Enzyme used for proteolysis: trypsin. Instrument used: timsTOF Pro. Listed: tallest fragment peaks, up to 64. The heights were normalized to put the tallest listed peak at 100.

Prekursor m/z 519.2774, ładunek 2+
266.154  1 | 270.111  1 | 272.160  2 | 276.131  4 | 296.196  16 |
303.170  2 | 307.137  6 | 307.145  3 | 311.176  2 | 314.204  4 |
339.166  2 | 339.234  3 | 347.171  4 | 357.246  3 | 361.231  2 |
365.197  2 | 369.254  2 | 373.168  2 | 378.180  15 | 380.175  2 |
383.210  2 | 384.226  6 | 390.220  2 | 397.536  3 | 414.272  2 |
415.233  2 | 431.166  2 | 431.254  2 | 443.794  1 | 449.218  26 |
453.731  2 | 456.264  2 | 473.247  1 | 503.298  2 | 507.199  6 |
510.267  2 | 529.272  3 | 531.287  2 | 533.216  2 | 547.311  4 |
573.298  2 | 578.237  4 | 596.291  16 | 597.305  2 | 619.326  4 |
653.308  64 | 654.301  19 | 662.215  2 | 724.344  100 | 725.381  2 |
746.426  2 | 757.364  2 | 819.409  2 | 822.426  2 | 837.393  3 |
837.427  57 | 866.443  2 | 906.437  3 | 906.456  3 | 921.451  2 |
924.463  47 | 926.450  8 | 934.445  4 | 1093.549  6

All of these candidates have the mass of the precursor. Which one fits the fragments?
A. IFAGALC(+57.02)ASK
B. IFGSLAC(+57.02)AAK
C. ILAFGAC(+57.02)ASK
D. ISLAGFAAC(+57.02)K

Answer: D, ISLAGFAAC(+57.02)K. Matched ions (b and y): 1 for A, 2 for B, 1 for C and 9 for D.

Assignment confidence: 0.99
Fragment matches: 272.160 -> SLA internal | 296.196 -> b3-H2O | 307.145 -> y2 | 314.204 -> b3 | 347.171 -> AGFA internal | 378.180 -> y3 | 449.218 -> y4 | 453.731 -> y9-H2O++ | 510.267 -> prec-H2O++ | 596.291 -> y5 | 653.308 -> y6 | 724.344 -> y7 | 837.427 -> y8 | 906.456 -> y9-H2O | 924.463 -> y9